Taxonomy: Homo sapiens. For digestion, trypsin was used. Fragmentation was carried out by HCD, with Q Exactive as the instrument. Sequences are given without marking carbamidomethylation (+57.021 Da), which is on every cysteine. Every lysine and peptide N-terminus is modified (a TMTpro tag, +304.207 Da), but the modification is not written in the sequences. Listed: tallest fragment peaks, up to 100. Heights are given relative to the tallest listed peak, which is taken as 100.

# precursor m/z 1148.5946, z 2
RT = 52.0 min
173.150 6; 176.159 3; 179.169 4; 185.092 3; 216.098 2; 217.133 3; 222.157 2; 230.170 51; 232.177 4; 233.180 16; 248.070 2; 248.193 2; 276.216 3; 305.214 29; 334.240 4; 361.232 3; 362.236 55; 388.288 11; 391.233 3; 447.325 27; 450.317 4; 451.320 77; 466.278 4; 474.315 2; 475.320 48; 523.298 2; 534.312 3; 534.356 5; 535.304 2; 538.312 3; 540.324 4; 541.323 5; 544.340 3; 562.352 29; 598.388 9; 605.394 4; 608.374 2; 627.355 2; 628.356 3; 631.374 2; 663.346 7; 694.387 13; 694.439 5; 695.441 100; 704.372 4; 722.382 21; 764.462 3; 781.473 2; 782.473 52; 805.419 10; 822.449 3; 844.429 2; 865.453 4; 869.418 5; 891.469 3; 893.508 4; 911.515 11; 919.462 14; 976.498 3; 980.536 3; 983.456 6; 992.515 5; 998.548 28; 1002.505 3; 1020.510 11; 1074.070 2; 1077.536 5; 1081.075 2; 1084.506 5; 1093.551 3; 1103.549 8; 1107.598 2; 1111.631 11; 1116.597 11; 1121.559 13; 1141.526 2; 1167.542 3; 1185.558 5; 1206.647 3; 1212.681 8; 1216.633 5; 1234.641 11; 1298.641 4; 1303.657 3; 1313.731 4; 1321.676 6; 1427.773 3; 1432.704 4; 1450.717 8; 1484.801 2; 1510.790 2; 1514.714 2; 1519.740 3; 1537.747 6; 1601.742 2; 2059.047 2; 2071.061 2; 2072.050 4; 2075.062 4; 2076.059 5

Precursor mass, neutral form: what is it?
Mass (neutral) 2295.175 Da, computed as (m/z − 1.00728) × 2.

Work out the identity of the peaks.
451.320 → y1 +K
598.388 → y2 +F
695.441 → y3 +P
782.473 → y4 +S
911.515 → y5 +E
998.548 → y6 +S
1111.631 → y7 +L
1212.681 → y8 +T
1313.731 → y9 +T
1427.773 → y10 +N
362.236 → b1 +G
475.320 → b2 +I
562.352 → b3 +S
722.382 → b4 +C
869.418 → b5 +M[Oxidation]
983.456 → b6 +N
1084.506 → b7 +T
1185.558 → b8 +T
1298.641 → b9 +L
1514.714 → b11 +SE
1601.742 → b12 +S
764.462 → y4-H2O
893.508 → y5-H2O
980.536 → y6-H2O
544.340 → b3-H2O
704.372 → b4-H2O
805.419 → b5-CH4SO
919.462 → b6-CH4SO
1020.510 → b7-CH4SO
1121.559 → b8-CH4SO
1167.542 → b8-H2O
1234.641 → b9-CH4SO
1321.676 → b10-CH4SO
1450.717 → b11-CH4SO
1537.747 → b12-CH4SO
334.240 → a1
447.325 → a2
534.356 → a3
694.387 → a4
1116.597 → p-CH4SO++
185.092 → int(SP)
216.098 → int(NT)
248.070 → int(SC)
305.214 → whole tag

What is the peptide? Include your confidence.
* GISCM[Oxidation]NTTLSESPFK	0.99

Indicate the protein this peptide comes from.
Inorganic pyrophosphatase (PPA1, Q15181), residues 239 to 253.